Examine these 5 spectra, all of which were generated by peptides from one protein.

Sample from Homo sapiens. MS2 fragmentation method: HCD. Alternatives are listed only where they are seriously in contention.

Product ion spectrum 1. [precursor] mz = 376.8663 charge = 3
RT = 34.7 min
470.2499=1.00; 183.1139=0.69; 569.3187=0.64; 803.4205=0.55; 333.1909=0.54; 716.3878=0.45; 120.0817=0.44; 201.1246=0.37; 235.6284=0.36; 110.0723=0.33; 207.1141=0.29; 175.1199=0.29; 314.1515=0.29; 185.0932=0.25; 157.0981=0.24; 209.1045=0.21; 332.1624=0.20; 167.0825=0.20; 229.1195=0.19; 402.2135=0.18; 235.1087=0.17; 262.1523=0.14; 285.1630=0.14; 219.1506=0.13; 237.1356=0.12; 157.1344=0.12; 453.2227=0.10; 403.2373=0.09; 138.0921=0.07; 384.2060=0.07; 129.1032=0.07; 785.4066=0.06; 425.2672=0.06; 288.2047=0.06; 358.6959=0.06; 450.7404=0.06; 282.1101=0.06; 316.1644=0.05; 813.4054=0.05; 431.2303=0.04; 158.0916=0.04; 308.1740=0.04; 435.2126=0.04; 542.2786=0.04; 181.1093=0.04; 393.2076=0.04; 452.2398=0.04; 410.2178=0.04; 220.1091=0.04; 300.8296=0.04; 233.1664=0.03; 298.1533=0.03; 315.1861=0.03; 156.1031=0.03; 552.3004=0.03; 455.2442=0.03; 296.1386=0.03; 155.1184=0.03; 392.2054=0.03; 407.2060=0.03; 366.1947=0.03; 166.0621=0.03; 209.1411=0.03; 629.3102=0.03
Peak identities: 175.1199: y1, 262.1523: y2, 333.1909: y3, 470.2499: y4, 235.6284: y4^2+, 569.3187: y5, 285.1630: y5^2+, 716.3878: y6, 358.6959: y6^2+, 803.4205: y7, 402.2135: y7^2+, 450.7404: y8^2+, 300.8296: y8^3+, 229.1195: b2, 158.0916: y1-NH3, 316.1644: y3-NH3, 452.2398: y4-H2O, 453.2227: y4-NH3, 785.4066: y7-H2O, 393.2076: y7-H2O^2+, 201.1246: a2, 157.0981: PS-CO internal, 167.0825: PS-H2O internal, 181.1093: HA-CO internal, 185.0932: PS internal, 207.1141: SF-CO internal, 209.1045: HA internal, 209.1411: VH-CO internal, 235.1087: SF internal, 237.1356: VH internal, 296.1386: HAS internal, 308.1740: VHA internal, 314.1515: PSF-H2O internal, 332.1624: PSF internal, 384.2060: FVH internal, 431.2303: PSFV internal, 455.2442: FVHA internal, 110.0723: imm. H, 120.0817: imm. F
Likeliest peptide: LDPSFVHASR
P(correct): 0.99
Could also be: none close

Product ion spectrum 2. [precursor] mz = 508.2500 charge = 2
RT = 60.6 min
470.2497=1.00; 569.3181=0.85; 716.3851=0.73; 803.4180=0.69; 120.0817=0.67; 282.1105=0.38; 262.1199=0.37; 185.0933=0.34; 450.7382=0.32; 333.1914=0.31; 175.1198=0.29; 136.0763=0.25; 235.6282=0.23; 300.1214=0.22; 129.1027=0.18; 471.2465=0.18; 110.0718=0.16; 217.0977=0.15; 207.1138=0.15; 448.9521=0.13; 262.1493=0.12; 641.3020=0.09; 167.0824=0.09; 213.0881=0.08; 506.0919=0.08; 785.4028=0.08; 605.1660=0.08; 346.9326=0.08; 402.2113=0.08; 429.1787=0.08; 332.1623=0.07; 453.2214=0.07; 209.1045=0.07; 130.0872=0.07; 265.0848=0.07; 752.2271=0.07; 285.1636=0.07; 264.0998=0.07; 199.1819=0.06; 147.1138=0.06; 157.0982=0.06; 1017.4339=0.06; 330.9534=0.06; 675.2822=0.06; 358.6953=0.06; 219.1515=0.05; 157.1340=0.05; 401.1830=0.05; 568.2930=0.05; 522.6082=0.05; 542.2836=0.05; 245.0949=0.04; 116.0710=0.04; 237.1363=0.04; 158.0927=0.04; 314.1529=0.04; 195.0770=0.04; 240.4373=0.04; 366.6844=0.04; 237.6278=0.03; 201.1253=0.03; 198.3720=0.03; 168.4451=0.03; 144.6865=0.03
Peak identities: 175.1198: y1, 262.1493: y2, 333.1914: y3, 470.2497: y4, 235.6282: y4^2+, 569.3181: y5, 285.1636: y5^2+, 716.3851: y6, 358.6953: y6^2+, 803.4180: y7, 402.2113: y7^2+, 450.7382: y8^2+, 213.0881: b2, 300.1214: b3, 158.0927: y1-NH3, 453.2214: y4-NH3, 785.4028: y7-H2O, 195.0770: b2-H2O, 282.1105: b3-H2O, 429.1787: b4-H2O, 185.0933: a2, 209.1045: HA internal, 237.1363: VH internal, 314.1529: PSF-H2O internal, 332.1623: PSF internal, 568.2930: PSFVH internal, 110.0718: imm. H, 120.0817: imm. F
Likeliest peptide: DPSFVHASR
P(correct): 0.90
Could also be: none close

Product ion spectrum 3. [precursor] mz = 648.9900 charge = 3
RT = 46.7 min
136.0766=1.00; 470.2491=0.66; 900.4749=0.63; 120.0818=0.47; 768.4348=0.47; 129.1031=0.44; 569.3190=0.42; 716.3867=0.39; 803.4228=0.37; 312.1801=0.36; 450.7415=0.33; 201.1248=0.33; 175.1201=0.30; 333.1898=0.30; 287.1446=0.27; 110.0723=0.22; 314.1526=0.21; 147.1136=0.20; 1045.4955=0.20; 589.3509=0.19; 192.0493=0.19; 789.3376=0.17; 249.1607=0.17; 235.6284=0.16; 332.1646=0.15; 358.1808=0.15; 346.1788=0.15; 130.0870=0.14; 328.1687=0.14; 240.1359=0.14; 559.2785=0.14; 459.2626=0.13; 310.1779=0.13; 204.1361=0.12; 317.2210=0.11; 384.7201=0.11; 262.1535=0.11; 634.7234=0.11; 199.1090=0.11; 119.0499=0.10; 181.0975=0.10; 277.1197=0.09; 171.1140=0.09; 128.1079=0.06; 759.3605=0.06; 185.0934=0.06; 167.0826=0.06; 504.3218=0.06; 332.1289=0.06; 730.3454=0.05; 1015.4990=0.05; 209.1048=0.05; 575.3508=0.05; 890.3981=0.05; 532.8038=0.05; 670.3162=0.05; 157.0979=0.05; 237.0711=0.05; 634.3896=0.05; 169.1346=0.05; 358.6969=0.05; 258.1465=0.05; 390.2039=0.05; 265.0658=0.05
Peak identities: 175.1201: y1, 262.1535: y2, 333.1898: y3, 470.2491: y4, 235.6284: y4^2+, 569.3190: y5, 716.3867: y6, 358.6969: y6^2+, 803.4228: y7, 900.4749: y8, 450.7415: y8^2+, 1015.4990: y9, 287.1446: b2, 358.1808: b3, 730.3454: b6, 1045.4955: b9, 128.1079: a1, 157.0979: PS-CO internal, 167.0826: PS-H2O internal, 185.0934: PS internal, 201.1248: SL internal, 209.1048: HA internal, 240.1359: EK-H2O internal, 258.1465: EK internal, 314.1526: PSF-H2O internal, 332.1289: MAE internal, 332.1646: PSF internal, 110.0723: imm. H, 120.0818: imm. F
Likeliest peptide: [Acetyl]-LMAEKDSLDPSFVHASR
P(correct): 0.99
Could also be: none close

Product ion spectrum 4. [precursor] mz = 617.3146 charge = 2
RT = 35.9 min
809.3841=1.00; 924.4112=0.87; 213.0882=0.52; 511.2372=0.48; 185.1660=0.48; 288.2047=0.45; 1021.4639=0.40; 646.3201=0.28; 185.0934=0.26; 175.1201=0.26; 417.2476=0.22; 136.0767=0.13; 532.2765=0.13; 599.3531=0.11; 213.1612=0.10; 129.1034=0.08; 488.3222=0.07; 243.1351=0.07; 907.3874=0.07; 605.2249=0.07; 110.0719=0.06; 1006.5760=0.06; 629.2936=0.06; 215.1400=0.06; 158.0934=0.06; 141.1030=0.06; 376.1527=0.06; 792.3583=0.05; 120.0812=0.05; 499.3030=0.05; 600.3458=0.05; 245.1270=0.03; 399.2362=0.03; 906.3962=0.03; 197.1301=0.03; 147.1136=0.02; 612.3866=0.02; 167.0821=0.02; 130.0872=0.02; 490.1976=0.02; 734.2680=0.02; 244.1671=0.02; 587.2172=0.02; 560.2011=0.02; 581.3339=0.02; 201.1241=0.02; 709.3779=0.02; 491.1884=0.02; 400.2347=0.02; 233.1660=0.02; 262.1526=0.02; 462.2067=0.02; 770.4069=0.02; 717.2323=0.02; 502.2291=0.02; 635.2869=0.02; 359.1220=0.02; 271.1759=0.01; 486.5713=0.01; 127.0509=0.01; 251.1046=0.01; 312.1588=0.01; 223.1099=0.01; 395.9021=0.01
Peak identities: 175.1201: y1, 288.2047: y2, 417.2476: y3, 532.2765: y4, 646.3201: y5, 809.3841: y6, 924.4112: y7, 1021.4639: y8, 511.2372: y8^2+, 213.1612: b2, 158.0934: y1-NH3, 271.1759: y2-NH3, 399.2362: y3-H2O, 629.2936: y5-NH3, 792.3583: y6-NH3, 906.3962: y7-H2O, 907.3874: y7-NH3, 502.2291: y8-H2O^2+, 185.1660: a2, 185.0934: PD-CO internal, 197.1301: VP internal, 213.0882: PD internal, 215.1400: EI-CO internal, 243.1351: EI internal, 312.1588: VPD internal, 359.1220: NDE internal, 376.1527: PDY internal, 490.1976: PDYN internal, 605.2249: PDYND internal, 734.2680: PDYNDE internal, 136.0767: imm. Y
Likeliest peptide: LVPDYNDEIR
P(correct): 0.99
Could also be: none close

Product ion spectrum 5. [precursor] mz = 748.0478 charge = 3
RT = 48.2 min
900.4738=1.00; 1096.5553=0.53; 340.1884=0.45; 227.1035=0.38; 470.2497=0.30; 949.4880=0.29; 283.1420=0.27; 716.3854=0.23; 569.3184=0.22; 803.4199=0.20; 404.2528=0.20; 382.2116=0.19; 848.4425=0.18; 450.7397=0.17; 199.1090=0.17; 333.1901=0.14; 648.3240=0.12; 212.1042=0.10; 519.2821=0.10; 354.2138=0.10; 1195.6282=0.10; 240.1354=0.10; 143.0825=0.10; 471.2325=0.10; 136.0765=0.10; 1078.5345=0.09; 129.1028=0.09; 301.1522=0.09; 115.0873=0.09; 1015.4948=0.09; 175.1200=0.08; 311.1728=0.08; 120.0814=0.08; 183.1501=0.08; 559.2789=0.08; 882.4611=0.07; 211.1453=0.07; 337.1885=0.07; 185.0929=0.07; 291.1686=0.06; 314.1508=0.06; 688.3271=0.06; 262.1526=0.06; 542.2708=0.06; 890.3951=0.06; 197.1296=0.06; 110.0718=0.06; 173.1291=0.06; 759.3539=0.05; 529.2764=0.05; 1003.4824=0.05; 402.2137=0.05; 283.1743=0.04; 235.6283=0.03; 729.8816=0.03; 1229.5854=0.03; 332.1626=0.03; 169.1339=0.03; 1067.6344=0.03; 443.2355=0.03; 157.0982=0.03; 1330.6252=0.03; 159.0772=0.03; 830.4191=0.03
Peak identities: 175.1200: y1, 262.1526: y2, 333.1901: y3, 470.2497: y4, 235.6283: y4^2+, 569.3184: y5, 716.3854: y6, 803.4199: y7, 402.2137: y7^2+, 900.4738: y8, 450.7397: y8^2+, 1015.4948: y9, 729.8816: y13^2+, 211.1453: b2, 340.1884: b3, 882.4611: y8-H2O, 183.1501: a2, 157.0982: PS-CO internal, 159.0772: AS internal, 185.0929: PS internal, 199.1090: PE-CO internal, 227.1035: PE internal, 314.1508: PSF-H2O internal, 332.1626: PSF internal, 471.2325: PELM internal, 542.2708: PELMA internal, 110.0718: imm. H, 120.0814: imm. F
Likeliest peptide: LPELMAEKDSLDPSFVHASR
P(correct): 0.99
Could also be: none close

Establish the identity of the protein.
KH domain-containing, RNA-binding, signal transduction-associated protein 2 (KHDRBS2, Q5VWX1).

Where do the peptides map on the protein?
LPELMAEKDSLDPSFVHASR (7-26), LMAEKDSLDPSFVHASR (10-26), LDPSFVHASR (17-26), DPSFVHASR (18-26), LVPDYNDEIR (159-168).

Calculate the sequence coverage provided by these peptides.
30 of its 349 residues (9%).